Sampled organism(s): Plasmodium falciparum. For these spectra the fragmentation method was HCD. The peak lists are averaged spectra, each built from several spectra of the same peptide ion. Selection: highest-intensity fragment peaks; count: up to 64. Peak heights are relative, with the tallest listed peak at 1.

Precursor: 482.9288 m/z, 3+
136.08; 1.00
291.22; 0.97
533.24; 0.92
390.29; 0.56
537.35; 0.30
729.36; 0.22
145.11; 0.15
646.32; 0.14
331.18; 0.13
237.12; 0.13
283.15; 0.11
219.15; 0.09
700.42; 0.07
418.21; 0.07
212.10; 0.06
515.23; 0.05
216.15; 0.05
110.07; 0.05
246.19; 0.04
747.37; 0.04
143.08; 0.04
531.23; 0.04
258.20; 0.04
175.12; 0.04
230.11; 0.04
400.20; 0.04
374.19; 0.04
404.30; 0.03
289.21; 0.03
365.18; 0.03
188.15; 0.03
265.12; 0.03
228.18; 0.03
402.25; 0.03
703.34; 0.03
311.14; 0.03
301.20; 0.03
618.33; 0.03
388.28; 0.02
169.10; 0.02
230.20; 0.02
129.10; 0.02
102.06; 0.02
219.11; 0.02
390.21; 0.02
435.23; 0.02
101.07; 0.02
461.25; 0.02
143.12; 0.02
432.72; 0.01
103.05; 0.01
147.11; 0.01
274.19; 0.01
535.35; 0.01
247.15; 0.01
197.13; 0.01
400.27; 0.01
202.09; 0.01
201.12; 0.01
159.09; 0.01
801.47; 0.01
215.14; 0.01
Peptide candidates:
- [+144.1021]-ADSDITYFVK[+144.1021] (confident)
Elemental formula: C61[13C]6H103N13[15N]2O20
Cleavages seen: 9 of 9
Protein: High molecular weight rhoptry protein 2 (RhopH2, C0H571)
Species: Plasmodium falciparum
Residues whose order the peaks leave open: none
Annotated peaks: 136.08 is imm Y, 145.11 is cleaved tag, 188.15 is a1, 197.13 is IT-H2O internal, 215.14 is IT internal, 216.15 is b1, 219.15 is FV-CO internal, 237.12 is TY-CO internal, 247.15 is FV internal, 265.12 is TY internal, 274.19 is y1-NH3, 283.15 is YF-CO internal, 291.22 is y1, 311.14 is YF internal, 331.18 is b2, 390.21 is a3, 390.29 is y2, 400.20 is b3-H2O, 418.21 is b3, 515.23 is b4-H2O, 533.24 is b4, 537.35 is y3, 618.33 is a5, 646.32 is b5, 700.42 is y4, 729.36 is b6-H2O, 747.37 is b6, 801.47 is y5